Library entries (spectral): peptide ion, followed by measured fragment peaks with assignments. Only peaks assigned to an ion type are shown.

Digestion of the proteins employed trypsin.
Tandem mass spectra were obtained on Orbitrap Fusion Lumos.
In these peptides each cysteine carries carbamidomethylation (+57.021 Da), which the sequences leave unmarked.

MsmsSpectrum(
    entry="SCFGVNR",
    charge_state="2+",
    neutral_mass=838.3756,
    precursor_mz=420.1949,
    ms2=[(592.32,1000,"y5"),(445.25,547,"y4"),(120.08,183,"Imm-F"),(248.07,179,"b2"),(175.12,122,"y1"),(272.14,103,"y2-NH3"),(220.07,92,"a2"),(575.29,76,"y5-NH3"),(289.16,58,"y2"),(388.23,48,"y3"),(157.10,39,"internal-GV"),(428.22,37,"y4-NH3"),(129.10,34,"internal-GV-CO"),(158.09,31,"y1-NH3"),(133.04,30,"Imm-C(cam)"),(205.10,27,"internal-FG"),(304.16,25,"internal-FGV"),(112.09,19,"Imm-R-NH3"),(752.36,19,"y6"),(371.20,15,"y3-NH3")]
)
Est. probability: 0.99